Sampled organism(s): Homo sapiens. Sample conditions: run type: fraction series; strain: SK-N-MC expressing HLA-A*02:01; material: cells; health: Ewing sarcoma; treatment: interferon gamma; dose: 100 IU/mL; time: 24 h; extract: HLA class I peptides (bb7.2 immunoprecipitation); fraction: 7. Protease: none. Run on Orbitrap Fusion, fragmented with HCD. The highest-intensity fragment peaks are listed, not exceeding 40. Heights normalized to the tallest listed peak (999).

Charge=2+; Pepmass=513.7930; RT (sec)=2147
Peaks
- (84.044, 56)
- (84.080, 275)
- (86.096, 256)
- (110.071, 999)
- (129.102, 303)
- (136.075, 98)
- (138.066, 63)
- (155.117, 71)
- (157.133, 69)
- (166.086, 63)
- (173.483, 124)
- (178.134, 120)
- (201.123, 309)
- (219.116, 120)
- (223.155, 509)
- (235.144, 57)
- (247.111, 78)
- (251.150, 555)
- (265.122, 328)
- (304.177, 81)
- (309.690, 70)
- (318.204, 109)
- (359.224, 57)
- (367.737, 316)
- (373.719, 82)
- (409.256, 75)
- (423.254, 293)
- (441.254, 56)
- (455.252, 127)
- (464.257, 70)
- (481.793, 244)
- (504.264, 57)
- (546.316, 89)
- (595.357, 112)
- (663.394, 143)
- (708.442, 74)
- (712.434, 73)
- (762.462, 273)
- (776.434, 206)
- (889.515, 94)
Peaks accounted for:
84.080	immonium K-NH3
86.096	immonium L/I
110.071	immonium H
201.123	y2-CH4SO
223.155	a2
247.111	y2-H2O
251.150	b2
265.122	y2
304.177	b3-H2O
455.252	b8^2
481.793	precursor-CH4SO^2
546.316	b5-H2O
663.394	b6
712.434	y7-CH4SO
762.462	b7
776.434	y7
889.515	y8
Match: HLAKNVVM[+15.9949]V
Probability: 0.99
Other contenders: none
Formula: C45H79N13O12S | Cleavages seen: 5 of 8 | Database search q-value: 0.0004 | Protein: G2/mitotic-specific cyclin-B1 (CCNB1, P14635) | Species: Homo sapiens | Observed mass: 1025.571 Da | Residues whose order the peaks leave open: A3-V6